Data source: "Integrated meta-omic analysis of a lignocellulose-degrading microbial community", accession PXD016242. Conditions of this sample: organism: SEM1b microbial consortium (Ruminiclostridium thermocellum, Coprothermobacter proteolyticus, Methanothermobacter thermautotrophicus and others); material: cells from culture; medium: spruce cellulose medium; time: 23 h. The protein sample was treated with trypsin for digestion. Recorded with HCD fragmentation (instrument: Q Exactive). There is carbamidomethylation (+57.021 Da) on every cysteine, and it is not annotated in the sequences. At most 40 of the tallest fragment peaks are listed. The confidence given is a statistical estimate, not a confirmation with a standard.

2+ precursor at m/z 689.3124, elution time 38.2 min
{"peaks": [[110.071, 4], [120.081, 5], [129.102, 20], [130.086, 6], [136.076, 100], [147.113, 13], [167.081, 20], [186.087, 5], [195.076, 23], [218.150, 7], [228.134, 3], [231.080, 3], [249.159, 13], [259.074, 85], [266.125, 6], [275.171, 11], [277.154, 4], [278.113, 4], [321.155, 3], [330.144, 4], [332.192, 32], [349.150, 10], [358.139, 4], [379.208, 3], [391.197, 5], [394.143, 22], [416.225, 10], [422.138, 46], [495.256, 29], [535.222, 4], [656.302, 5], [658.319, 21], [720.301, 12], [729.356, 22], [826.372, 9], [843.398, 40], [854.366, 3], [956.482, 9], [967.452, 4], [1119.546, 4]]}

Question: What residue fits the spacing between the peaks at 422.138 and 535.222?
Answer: For a gap of 113.084, the match is leucine or isoleucine (L/I), with residue mass 113.084.

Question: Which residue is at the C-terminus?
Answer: Lysine, symbol K.

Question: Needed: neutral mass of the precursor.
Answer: A neutral mass of 1376.610 Da follows from (m/z − 1.00728) × 2.

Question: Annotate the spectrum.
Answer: y1 = 147.113; y2 = 218.150; y3 = 275.171; y4 = 332.192; y5 = 495.256; y6 = 658.319; y7 = 729.356; y8 = 843.398; y9 = 956.482; y10 = 1119.546; b2 = 259.074; b3 = 422.138; b4 = 535.222; b6 = 720.301; y1-18 = 129.102; y1-17 = 130.086; y8-17 = 826.372; b2-64 = 195.076; b3-64 = 358.139; b6-64 = 656.302; a2 = 231.080; a3 = 394.143; int. NA = 186.087; int. LN = 228.134; int. YL-28 = 249.159; int. YL = 277.154; int. YGG = 278.113; int. NAY = 349.150; int. YLN = 391.197; immonium Y = 136.076

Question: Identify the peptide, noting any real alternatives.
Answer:
1. (-17.03)-QM(+15.99)YLNAYYGGAK (prob. 99%)

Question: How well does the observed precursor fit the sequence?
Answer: The calculated m/z equals 689.3108; accordingly, the error equals +2.3 ppm.

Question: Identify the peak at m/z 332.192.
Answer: It is y4 at m/z 332.192: the last 4 residues (GGAK), charge 1+.

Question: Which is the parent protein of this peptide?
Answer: Aldehyde-alcohol dehydrogenase (Cthe_0423, A3DCI2, Acetivibrio thermocellus), residues 861 to 872.

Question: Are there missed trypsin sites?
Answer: Zero missed sites.